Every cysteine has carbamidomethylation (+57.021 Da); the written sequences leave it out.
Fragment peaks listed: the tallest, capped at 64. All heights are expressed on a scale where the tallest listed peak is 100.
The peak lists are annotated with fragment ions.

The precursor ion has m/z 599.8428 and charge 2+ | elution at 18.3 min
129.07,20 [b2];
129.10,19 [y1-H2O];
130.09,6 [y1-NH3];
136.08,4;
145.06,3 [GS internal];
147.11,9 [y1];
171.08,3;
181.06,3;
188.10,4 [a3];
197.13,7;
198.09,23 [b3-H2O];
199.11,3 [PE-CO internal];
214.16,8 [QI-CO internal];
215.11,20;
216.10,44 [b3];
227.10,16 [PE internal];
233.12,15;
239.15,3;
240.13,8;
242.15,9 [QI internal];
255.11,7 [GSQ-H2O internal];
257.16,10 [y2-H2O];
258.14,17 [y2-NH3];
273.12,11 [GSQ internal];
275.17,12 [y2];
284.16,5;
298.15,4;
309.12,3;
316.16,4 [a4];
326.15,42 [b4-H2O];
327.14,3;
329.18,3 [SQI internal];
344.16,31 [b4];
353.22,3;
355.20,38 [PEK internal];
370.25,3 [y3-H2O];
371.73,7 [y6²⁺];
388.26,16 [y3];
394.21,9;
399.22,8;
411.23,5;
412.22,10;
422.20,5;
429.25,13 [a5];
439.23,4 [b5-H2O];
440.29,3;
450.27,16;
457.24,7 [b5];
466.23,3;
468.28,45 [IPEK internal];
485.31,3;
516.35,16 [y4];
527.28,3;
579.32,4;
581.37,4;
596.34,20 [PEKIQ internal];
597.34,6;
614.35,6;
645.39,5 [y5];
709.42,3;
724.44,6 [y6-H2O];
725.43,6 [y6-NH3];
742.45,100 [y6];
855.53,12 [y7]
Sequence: AGSQIPEKIQK (high)
Share of listed intensity explained: 78% | Neutral mass: 1197.671 Da | Order not fixed by the main ion series: A1-G2

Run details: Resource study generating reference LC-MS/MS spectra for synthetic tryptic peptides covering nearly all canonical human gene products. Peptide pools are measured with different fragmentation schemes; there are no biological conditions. Experimental condition: run type: standard. Note that fragmentation was by HCD. No biological sample was used; the peptides were synthesised.